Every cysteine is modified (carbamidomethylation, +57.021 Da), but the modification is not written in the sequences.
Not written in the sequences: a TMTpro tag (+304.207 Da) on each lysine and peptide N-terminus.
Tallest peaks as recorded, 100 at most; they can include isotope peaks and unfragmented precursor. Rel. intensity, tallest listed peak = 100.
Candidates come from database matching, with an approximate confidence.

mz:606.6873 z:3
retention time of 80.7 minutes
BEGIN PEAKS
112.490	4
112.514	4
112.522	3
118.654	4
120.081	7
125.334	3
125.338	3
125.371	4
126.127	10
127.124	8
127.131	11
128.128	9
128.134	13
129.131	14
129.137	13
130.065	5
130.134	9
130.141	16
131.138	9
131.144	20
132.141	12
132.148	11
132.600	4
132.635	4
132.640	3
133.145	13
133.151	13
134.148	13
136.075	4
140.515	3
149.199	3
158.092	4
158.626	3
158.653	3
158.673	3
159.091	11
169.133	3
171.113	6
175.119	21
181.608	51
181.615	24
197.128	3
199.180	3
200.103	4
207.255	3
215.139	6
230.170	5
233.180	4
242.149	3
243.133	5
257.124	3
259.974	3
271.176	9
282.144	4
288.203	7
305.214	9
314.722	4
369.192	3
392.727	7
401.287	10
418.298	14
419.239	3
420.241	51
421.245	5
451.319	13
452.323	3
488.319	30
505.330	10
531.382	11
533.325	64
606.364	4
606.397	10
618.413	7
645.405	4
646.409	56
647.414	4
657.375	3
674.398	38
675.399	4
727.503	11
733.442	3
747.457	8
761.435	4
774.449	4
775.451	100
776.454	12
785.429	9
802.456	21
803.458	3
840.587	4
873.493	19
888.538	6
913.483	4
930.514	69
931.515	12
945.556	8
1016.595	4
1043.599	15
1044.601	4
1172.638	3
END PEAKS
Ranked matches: {"DILEIGAQWSILR": 0.99}
PTMs: only the fixed ones
Formula: C77[13C]7H137N19[15N]2O23
Precursor mass error: +1.6 ppm
Share of listed intensity explained: 76%
Bonds covered: 12 of 12
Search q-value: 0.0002
Protein: 26S proteasome non-ATPase regulatory subunit 8 (PSMD8, P48556)
Protein positions: 146-158
Ion assignments: 126.127 -> reporter, 127.124 -> reporter, 127.131 -> reporter, 128.128 -> reporter, 128.134 -> reporter, 129.131 -> reporter, 129.137 -> reporter, 130.134 -> reporter, 130.141 -> reporter, 131.138 -> reporter, 131.144 -> reporter, 132.141 -> reporter, 132.148 -> reporter, 133.145 -> reporter, 133.151 -> reporter, 134.148 -> reporter, 158.092 -> y(1)-NH3, 159.091 -> imm W, 171.113 -> int(IG), 175.119 -> y(1), 200.103 -> int(AQ), 215.139 -> int(LE-CO), 242.149 -> int(IGA), 243.133 -> int(LE), 257.124 -> int(GAQ), 271.176 -> y(2)-NH3, 288.203 -> y(2), 305.214 -> tag ion, 392.727 -> y(6)-H2O^2, 401.287 -> y(3), 420.241 -> b(1), 421.245 -> b(1) 13C, 488.319 -> y(4), 505.330 -> a(2), 533.325 -> b(2), 618.413 -> a(3), 646.409 -> b(3), 647.414 -> b(3) 13C, 657.375 -> y(5)-NH3, 674.398 -> y(5), 675.399 -> y(5) 13C, 747.457 -> a(4), 775.451 -> b(4), 776.454 -> b(4) 13C, 785.429 -> y(6)-NH3, 802.456 -> y(6), 803.458 -> y(6) 13C, 873.493 -> y(7), 888.538 -> b(5), 913.483 -> y(8)-NH3, 930.514 -> y(8), 931.515 -> y(8) 13C, 945.556 -> b(6), 1016.595 -> b(7), 1043.599 -> y(9), 1044.601 -> y(9) 13C, 1172.638 -> y(10)

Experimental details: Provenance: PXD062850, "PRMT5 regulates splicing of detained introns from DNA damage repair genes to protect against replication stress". The sample comes from Homo sapiens. The study asks why Merkel cell carcinoma cells are sensitive to PRMT5 inhibition. Cells were treated with a PRMT5 inhibitor for 4, 8 or 12 days and profiled by multiplexed TMT proteomics, alongside CRISPR screening and transcriptome analysis of detained intron splicing. The sample: material: Merkel cell carcinoma cells. Peptides were generated by digestion with trypsin. Mass spectrometer: Orbitrap Eclipse. Fragmentation method: HCD.